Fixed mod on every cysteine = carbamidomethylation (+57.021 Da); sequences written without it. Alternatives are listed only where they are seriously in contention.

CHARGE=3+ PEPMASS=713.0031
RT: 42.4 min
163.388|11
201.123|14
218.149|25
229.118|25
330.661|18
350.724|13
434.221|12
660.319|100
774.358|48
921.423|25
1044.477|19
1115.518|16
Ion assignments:
y2 218.149
y4 434.221
y6 660.319
y6^2 330.661
y7 774.358
y8 921.423
b2 229.118
b10 1044.477
b11 1115.518
a2 201.123
Peptide matches:
- LDVTDKDAGEATFNPQ(deam)TDAK (prob. 0.85)
Formula: C90H141N23O37
Calculated monoisotopic mass: 2135.9859 Da
Bonds covered: 8 of 19
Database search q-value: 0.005
From protein: Retention module-containing protein (O9570_31000, A0A9X3L4W4)
Protein positions: 635-654
Species: Alcaligenes xylosoxydans
Measured neutral mass: 2135.987 Da
Residues the ladder does not order: L1-D2, V3-E10, P15-Q16, T17-D18, A19-K20

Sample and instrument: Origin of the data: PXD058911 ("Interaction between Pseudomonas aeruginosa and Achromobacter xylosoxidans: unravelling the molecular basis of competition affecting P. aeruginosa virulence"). The study's record names Pseudomonas aeruginosa and Achromobacter xylosoxidans. Proteins were run briefly into SDS-PAGE, excised as a single band, trypsin-digested, and the peptides analysed label-free by LC-MS/MS on a Q Exactive HF. Peptides were produced with trypsin as the protease. Instrument = Q Exactive HF.